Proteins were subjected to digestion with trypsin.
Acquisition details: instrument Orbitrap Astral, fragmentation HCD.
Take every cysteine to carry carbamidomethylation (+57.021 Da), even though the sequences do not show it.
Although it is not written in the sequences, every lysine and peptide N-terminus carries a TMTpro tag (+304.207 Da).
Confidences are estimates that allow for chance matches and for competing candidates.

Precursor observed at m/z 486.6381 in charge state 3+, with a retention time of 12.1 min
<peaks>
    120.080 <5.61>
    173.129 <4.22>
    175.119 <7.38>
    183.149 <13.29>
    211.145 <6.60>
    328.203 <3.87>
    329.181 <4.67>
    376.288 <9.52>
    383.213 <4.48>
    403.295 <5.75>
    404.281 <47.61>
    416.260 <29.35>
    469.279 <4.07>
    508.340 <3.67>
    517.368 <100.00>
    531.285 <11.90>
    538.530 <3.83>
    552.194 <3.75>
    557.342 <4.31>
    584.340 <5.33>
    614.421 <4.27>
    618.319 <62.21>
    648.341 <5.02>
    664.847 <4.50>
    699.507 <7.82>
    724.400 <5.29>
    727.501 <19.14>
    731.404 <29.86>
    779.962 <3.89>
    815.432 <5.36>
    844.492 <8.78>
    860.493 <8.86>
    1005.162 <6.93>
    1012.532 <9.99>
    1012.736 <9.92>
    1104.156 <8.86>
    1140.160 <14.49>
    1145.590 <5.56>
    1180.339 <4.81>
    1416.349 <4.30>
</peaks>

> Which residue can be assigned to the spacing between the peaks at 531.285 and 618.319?
The gap comes to 87.034. The residue that fits is serine (S), residue mass 87.032.

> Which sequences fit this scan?
VIPLISDAGLR
Reliability: 0.99

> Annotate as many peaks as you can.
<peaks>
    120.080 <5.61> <none>
    173.129 <4.22> <none>
    175.119 <7.38> <y1>
    183.149 <13.29> <internal IP-CO>
    211.145 <6.60> <internal IP>
    328.203 <3.87> <y3-NH3>
    329.181 <4.67> <none>
    376.288 <9.52> <a1>
    383.213 <4.48> <none>
    403.295 <5.75> <none>
    404.281 <47.61> <b1>
    416.260 <29.35> <y4>
    469.279 <4.07> <none>
    508.340 <3.67> <none>
    517.368 <100.00> <b2>
    531.285 <11.90> <y5>
    538.530 <3.83> <none>
    552.194 <3.75> <none>
    557.342 <4.31> <none>
    584.340 <5.33> <none>
    614.421 <4.27> <b3>
    618.319 <62.21> <y6>
    648.341 <5.02> <none>
    664.847 <4.50> <none>
    699.507 <7.82> <a4>
    724.400 <5.29> <none>
    727.501 <19.14> <b4>
    731.404 <29.86> <y7>
    779.962 <3.89> <none>
    815.432 <5.36> <none>
    844.492 <8.78> <y8>
    860.493 <8.86> <none>
    1005.162 <6.93> <none>
    1012.532 <9.99> <none>
    1012.736 <9.92> <none>
    1104.156 <8.86> <none>
    1140.160 <14.49> <none>
    1145.590 <5.56> <none>
    1180.339 <4.81> <none>
    1416.349 <4.30> <none>
</peaks>

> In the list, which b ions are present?
b1, b2, b3 and b4.